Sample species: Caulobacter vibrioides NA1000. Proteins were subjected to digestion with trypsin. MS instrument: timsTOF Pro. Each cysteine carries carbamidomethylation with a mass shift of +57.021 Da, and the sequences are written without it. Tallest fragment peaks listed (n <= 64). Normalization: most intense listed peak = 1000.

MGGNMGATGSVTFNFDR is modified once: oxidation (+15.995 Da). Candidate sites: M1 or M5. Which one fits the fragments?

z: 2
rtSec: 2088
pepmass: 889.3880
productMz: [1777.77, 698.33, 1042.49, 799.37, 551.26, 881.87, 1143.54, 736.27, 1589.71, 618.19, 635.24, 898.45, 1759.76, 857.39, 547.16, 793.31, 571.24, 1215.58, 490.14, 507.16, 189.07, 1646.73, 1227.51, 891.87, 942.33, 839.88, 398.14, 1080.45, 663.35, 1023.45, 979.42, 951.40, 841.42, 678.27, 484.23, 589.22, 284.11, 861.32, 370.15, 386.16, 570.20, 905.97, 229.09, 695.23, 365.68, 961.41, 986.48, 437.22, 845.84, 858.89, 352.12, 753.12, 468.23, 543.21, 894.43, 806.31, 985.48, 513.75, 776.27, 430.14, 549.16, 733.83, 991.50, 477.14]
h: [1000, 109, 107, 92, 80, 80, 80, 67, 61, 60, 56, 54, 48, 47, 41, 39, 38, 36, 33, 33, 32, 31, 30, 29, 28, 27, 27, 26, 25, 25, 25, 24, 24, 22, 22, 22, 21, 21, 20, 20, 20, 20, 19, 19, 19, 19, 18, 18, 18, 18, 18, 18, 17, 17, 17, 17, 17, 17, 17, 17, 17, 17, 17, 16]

The position is M5, as in MGGNM[Oxidation]GATGSVTFNFDR. Compatible with b2 at 189.07, y15 at 1589.71 and y16 at 1646.73: M5. Not compatible: M1.

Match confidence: confident, 99%
Fragment assignments: b2 = 189.07 | y3 = 437.22 | y8-H2O(2+) = 484.23 | b5-NH3 = 490.14 | b5 = 507.16 | b6-NH3 = 547.16 | y4 = 551.26 | b7-CH4SO = 571.24 | b7-NH3 = 618.19 | b7 = 635.24 | y5 = 698.33 | b8 = 736.27 | b9-NH3 = 776.27 | b9 = 793.31 | y6 = 799.37 | prec-CH4SO(2+) = 857.39 | y7 = 898.45 | y8 = 985.48 | y8 M+1 = 986.48 | y9 = 1042.49 | b12 = 1080.45 | y10 = 1143.54 | b13 = 1227.51 | y15 = 1589.71 | y16 = 1646.73 | prec = 1777.77